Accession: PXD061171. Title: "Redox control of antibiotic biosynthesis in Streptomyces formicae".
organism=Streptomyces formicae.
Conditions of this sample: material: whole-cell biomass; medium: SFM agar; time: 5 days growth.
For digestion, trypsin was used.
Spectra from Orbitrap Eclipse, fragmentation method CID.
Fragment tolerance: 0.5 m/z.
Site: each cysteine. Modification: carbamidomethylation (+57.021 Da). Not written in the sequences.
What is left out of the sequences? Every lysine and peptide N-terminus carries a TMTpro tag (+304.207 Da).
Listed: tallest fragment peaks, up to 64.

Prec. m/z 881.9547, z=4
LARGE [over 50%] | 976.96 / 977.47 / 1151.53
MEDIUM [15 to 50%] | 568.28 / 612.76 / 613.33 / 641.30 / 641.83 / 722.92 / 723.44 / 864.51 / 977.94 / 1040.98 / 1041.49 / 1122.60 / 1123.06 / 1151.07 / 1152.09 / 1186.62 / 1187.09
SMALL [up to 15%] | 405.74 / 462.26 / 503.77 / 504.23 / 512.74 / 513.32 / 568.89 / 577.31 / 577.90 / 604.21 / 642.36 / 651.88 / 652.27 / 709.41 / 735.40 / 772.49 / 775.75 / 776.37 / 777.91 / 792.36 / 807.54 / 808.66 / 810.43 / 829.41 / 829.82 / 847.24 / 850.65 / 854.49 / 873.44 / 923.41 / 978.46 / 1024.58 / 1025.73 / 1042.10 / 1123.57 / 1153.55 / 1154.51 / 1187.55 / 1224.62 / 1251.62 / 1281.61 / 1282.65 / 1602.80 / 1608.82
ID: AGFETLTEAGYQPEIAYFECLHELK, fairly high
Mods: only the fixed ones; Elemental formula: C149[13C]14H244N32[15N]4O48S; Precursor error: +1.9 ppm; Protein match: Ketol-acid reductoisomerase (NADP(+)) (ilvC, A0A291QG73); Precursor neutral mass: 3523.790 Da
Annotated peaks: {"612.76": "b9++", "641.30": "b10++", "651.88": "y13+++", "709.41": "b4+", "722.92": "b11++", "777.91": "b12-H2O++", "792.36": "b5-H2O+", "807.54": "y10++", "810.43": "b5+", "923.41": "b6+", "977.47": "y13++", "1024.58": "b7+", "1025.73": "b7+ 13C", "1041.49": "y14++", "1123.06": "y15++", "1151.53": "y16++", "1153.55": "b8+", "1154.51": "b8+ 13C", "1187.09": "y17++", "1224.62": "b9+", "1281.61": "b10+", "1282.65": "b20-H2O++"}